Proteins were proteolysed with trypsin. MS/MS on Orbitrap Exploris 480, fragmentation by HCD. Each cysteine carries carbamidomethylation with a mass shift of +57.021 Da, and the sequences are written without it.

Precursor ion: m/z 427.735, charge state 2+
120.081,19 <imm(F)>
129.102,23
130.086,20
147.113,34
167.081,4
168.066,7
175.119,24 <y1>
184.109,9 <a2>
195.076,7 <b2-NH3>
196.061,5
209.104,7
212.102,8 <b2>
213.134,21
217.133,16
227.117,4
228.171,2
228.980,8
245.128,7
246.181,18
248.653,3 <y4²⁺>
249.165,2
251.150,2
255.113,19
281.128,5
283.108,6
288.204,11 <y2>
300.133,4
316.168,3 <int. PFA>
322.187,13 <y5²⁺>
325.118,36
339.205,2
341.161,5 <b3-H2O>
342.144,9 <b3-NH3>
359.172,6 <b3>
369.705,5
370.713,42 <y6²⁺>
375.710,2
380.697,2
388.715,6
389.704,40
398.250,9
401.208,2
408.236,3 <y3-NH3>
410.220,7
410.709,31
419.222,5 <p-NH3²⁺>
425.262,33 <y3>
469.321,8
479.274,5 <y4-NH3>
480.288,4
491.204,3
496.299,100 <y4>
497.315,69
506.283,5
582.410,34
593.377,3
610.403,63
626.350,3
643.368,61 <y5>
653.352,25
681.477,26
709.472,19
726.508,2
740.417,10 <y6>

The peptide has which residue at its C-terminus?
R (arginine).

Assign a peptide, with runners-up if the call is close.
NPFAHIR
Confidence: 0.99
Competing matches: none in contention

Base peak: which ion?
The ion at m/z 496.299 is y4, corresponding to the last 4 residues (AHIR), charge 1+.

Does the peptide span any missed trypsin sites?
The peptide contains none.

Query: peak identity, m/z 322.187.
The peak at m/z 322.187 is y5²⁺: the last 5 residues (FAHIR), charge 2+.